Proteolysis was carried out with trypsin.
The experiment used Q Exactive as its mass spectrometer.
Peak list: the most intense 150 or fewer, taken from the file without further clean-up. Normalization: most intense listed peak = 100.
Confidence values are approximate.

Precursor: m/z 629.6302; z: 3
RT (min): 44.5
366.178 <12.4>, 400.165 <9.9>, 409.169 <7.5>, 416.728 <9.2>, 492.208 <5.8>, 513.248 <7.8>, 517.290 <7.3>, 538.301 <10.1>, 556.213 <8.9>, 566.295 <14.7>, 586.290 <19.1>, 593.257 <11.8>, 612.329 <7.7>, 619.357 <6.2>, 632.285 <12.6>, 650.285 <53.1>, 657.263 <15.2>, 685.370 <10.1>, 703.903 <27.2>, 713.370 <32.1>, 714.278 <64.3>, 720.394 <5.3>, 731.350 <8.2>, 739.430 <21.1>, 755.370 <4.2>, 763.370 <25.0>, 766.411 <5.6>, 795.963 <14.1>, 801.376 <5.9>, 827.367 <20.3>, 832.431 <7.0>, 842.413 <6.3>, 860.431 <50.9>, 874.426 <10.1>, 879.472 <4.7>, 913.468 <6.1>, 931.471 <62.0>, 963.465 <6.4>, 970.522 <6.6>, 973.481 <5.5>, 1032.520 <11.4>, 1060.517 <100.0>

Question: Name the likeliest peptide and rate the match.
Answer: SLLDHFFAELGTM(ox)DM(ox)K
Match confidence: 0.99

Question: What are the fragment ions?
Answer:
1060.52	b(9)
714.28	y(6)
931.47	b(8)
650.29	y(6)-64
860.43	b(7)
713.37	b(6)
763.37	y(7)-64
827.37	y(7)
657.26	y(5)
566.30	b(5)
366.18	internal-LDH
1032.52	a(9)
538.30	a(5)
685.37	a(6)
400.17	internal-DHF
556.21	y(4)
513.25	internal-LDHF
409.17	y(3)
842.41	b(7)-18
913.47	b(8)-18

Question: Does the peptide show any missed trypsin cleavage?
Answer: No site was missed.